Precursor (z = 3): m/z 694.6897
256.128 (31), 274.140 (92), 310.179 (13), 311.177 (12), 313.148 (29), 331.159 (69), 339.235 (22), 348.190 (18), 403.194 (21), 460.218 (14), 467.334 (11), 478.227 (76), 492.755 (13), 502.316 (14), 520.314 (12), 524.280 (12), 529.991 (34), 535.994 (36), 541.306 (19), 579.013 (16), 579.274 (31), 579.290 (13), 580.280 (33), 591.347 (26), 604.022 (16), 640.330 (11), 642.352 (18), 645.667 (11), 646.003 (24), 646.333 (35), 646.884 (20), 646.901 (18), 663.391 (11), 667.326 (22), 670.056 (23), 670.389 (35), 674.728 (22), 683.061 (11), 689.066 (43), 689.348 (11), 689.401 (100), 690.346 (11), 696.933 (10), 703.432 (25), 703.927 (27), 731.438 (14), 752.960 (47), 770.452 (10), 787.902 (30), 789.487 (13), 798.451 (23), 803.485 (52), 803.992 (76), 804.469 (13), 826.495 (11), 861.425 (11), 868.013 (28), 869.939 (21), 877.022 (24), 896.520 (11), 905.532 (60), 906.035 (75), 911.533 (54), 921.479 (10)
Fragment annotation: 310.18 -> y(2), 520.31 -> y(4), 591.35 -> y(5), 921.48 -> y(9), 869.94 -> y(16)^2+, 645.67 -> y(18)^3+, 524.28 -> b(9)^2+, 667.33 -> b(12)^2+, 861.43 -> y(16)-NH3^2+, 646.00 -> y(18)^3+ isotope, 646.33 -> y(18)^3+ 2nd isotope
Possible identities:
* FPVFDKVDVNGDSAAPIYK - 75%
Observed mass: 2081.047 Da

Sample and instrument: Instrument = timsTOF Pro.